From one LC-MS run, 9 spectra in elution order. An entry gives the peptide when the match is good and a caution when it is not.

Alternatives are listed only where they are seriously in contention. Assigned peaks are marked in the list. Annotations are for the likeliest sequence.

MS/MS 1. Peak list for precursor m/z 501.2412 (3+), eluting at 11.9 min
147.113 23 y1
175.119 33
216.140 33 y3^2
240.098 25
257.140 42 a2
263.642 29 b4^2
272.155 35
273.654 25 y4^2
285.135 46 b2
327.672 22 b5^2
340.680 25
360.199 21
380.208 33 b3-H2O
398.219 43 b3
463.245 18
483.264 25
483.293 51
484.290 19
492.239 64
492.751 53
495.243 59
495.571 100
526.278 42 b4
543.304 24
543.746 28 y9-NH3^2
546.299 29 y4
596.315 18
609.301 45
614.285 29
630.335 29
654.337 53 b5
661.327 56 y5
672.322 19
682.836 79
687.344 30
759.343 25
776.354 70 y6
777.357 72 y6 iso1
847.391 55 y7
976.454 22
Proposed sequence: HFLQQADDDRQK via the M+1 peak (0.45) or HFLQQ(+0.98)ADDDRQK (0.40)
The 1 Da shift has two readings: isotope or deamidation.
Protein match: Signal peptidase (TGME49_214090, S8EZH5)

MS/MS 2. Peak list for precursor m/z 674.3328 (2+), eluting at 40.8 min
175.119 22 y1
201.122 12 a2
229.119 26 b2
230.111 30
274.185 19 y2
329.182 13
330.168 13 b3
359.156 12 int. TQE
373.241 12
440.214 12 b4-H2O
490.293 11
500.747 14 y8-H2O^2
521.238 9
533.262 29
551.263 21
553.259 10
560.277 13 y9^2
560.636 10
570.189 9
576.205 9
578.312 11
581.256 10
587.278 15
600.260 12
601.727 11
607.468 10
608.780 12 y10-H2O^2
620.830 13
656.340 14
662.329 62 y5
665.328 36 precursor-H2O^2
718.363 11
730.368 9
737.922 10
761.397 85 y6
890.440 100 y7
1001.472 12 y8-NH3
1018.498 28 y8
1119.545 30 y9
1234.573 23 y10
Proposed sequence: LN(+0.98)TQEVEC(+57.02)VVR (0.99)
PTMs: deamidation on N2 and carbamidomethylation on C8 | Protein match: Acetyl-CoA carboxylase ACC1 (ACC1, S8FE00)

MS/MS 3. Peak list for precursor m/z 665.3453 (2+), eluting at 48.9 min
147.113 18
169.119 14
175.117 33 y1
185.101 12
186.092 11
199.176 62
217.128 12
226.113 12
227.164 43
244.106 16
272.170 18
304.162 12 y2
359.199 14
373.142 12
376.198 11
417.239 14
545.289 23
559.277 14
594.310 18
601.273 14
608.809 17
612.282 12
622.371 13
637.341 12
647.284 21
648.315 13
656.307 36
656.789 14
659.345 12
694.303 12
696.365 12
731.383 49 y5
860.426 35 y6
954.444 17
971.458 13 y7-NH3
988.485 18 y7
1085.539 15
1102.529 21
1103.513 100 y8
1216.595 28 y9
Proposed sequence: ILN(+0.98)QEWQLER (0.99)
PTMs: deamidation on N3 | Protein match: Splicing factor Cactin (TGME49_244380, S8GPP8)

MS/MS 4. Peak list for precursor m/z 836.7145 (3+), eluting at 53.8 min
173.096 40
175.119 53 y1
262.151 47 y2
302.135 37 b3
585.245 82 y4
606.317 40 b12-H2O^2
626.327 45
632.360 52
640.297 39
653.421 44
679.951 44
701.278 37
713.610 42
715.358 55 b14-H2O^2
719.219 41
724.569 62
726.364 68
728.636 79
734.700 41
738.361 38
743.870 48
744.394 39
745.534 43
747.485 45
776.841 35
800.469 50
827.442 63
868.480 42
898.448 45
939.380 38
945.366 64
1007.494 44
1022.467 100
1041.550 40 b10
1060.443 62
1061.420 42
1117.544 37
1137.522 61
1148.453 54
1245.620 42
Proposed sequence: TAEAIKNALETSMSDC(+57.02)TVC(+57.02)YSR via the M+1 peak (0.60)

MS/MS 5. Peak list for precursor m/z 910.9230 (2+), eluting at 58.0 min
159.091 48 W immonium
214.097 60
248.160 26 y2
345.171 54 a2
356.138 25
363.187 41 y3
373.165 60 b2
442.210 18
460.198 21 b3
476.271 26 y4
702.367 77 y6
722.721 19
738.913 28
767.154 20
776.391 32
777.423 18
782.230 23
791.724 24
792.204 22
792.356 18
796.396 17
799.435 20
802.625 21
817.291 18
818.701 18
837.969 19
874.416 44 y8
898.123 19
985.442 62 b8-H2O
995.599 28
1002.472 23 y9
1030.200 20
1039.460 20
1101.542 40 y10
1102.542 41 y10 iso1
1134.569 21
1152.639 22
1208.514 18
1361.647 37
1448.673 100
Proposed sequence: WWSC(+57.02)VVQGDPEIDTK via the M+1 peak (0.99)
PTMs: carbamidomethylation on C4 | Protein match: Nuclear migration protein nudC (TGME49_233680, A0A125YI33)

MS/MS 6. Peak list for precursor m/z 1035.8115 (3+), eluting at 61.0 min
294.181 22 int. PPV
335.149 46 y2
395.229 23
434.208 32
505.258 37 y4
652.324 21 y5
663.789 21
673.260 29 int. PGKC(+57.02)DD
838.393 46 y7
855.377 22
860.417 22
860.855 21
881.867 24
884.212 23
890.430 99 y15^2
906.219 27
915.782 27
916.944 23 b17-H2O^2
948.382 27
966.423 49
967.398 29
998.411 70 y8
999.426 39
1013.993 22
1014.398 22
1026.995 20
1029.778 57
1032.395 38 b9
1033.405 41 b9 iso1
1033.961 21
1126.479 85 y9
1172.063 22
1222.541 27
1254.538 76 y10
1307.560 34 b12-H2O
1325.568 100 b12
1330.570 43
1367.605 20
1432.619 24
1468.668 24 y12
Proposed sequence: ETEPGKC(+57.02)DDPPVPLTTLQQC(+57.02)GEFAVC(+57.02)R via the M+1 peak (0.90)
PTMs: carbamidomethylation on C7, carbamidomethylation on C20 and carbamidomethylation on C26 | Protein match: Signal peptidase (TGME49_214090, S8EZH5)

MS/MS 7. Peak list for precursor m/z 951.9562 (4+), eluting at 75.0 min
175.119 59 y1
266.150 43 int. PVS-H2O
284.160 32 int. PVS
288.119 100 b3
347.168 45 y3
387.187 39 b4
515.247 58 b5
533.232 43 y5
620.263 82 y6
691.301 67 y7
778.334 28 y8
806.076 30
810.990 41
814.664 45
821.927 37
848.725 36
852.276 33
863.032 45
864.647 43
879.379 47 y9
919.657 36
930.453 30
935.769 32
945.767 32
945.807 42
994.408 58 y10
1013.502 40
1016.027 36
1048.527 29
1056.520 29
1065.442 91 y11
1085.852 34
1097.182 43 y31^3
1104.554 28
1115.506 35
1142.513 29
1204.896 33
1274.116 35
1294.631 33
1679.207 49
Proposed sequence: SAEVQPEGSNFATPLNRPNWFPVSIADTSASADGDR via the M+1 peak (0.85)
PTMs: none | Protein match: AP2 domain transcription factor AP2X-9 (AP2X9, S8G4B4)

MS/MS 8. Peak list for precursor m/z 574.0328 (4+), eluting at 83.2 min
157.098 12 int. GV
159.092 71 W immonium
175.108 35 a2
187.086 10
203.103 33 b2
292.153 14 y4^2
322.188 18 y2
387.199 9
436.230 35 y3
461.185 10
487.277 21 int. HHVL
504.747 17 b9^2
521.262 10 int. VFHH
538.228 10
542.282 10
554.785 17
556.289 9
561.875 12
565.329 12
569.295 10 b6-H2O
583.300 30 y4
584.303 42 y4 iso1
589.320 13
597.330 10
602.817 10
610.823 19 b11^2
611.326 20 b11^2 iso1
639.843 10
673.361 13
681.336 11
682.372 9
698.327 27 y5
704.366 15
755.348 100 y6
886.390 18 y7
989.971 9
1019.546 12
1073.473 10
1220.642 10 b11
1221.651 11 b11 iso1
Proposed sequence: TTLDGVFHHVLWMGDFNFR via the M+1 peak (0.99)
PTMs: none | Protein match: Endonuclease/exonuclease/phosphatase family protein (TGME49_288800, S8GHE5)

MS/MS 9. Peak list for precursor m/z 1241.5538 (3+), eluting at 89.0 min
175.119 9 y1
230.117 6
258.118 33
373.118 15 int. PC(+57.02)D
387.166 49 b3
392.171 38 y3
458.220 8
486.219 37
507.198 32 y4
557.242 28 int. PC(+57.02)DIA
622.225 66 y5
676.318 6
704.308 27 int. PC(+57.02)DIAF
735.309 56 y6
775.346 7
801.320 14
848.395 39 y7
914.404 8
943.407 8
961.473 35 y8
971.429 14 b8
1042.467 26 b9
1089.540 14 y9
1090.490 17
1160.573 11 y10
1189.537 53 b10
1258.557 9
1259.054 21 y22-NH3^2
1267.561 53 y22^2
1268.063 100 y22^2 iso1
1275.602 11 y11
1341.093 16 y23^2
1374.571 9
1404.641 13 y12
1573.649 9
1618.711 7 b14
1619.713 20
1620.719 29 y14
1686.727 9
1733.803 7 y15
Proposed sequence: AWEVPC(+57.02)DIAFPC(+57.02)ATQNEISEEDAQLLIDN(+0.98)GC(+57.02)R (0.99)
PTMs: carbamidomethylation on C6, carbamidomethylation on C12, deamidation on N29 and carbamidomethylation on C31 | Protein match: glutamate dehydrogenase (NADP(+)) (TGME49_293180, A0A125YZM4)

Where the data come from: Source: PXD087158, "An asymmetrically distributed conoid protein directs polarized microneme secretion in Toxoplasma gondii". The sample analysed here came from Toxoplasma gondii ME49. Proximity-labelling proteomics in Toxoplasma gondii to map protein neighbourhoods of the inner conoid. CF5-TurboID samples were compared with cytosolic TurboID controls, and N- and C-terminal ICAT TurboID fusions were compared with matching controls, with two to three biological replicates each. The sample was digested using trypsin.